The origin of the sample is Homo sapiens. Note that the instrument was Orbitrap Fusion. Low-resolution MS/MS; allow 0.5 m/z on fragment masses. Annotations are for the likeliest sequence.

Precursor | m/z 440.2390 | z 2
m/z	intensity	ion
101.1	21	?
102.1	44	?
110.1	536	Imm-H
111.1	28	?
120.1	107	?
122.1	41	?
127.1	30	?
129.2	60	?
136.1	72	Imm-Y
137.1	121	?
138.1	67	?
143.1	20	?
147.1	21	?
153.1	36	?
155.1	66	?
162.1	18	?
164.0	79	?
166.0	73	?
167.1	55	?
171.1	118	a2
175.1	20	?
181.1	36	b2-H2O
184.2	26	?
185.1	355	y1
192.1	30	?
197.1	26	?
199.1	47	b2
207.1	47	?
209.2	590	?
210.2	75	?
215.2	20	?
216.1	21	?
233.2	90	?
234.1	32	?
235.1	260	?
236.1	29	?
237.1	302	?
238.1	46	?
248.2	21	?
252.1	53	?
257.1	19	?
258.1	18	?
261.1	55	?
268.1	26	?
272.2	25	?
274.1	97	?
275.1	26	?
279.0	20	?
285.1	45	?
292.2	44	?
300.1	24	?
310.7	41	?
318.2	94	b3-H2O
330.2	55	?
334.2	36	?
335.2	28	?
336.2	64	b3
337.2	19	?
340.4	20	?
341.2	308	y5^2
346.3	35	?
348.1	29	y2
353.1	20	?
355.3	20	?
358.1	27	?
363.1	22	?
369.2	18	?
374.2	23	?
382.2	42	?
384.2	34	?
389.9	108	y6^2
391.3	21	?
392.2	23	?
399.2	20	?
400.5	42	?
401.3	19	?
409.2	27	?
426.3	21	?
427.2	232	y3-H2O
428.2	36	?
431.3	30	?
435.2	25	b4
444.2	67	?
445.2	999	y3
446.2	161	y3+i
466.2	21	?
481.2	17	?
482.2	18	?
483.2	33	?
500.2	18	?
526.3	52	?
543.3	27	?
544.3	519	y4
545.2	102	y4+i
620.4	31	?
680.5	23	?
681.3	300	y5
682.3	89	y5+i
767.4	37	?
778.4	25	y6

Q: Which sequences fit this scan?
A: TPHVPYR[+10.0083] - 99%